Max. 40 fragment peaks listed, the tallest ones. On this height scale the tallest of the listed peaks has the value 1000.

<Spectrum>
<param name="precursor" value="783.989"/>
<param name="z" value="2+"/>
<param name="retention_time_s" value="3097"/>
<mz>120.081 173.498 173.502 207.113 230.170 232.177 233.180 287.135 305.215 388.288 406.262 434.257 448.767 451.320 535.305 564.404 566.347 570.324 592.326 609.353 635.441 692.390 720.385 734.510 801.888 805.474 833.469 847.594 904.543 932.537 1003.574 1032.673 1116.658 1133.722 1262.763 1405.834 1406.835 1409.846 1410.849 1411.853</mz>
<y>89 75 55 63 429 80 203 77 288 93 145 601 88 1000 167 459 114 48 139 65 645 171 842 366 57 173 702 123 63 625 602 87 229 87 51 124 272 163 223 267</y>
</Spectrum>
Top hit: (+304.21)-ETGQIVAIK(+304.21) - 99%
Modifications: a TMTpro tag on the N-terminus and a TMTpro tag on K9
Chemical formula: C58[13C]14H125N13[15N]4O20
Monoisotopic mass: 1565.9638 Da
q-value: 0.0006
Species: Rattus norvegicus
Observed mass: 1565.963 Da
Residues the ladder does not order: none
Fragment ions: 451.320 y1, 720.385 b4, 833.469 b5, 635.441 y3, 932.537 b6, 1003.574 b7, 434.257 b1, 564.404 y2, 734.510 y4, 305.215 cleaved tag, 1116.658 b8, 805.474 a5, 692.390 a4, 535.305 b2, 406.262 a1, 592.326 b3, 847.594 y5, 1032.673 y7, 1133.722 y8, 287.135 internal TGQ, 904.543 a6

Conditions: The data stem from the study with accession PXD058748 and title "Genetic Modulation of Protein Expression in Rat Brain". The origin of the sample is Rattus norvegicus. Experimental condition: material: whole brain. Proteins were proteolysed with trypsin. MS2 spectra: HCD, acquired on Orbitrap Fusion.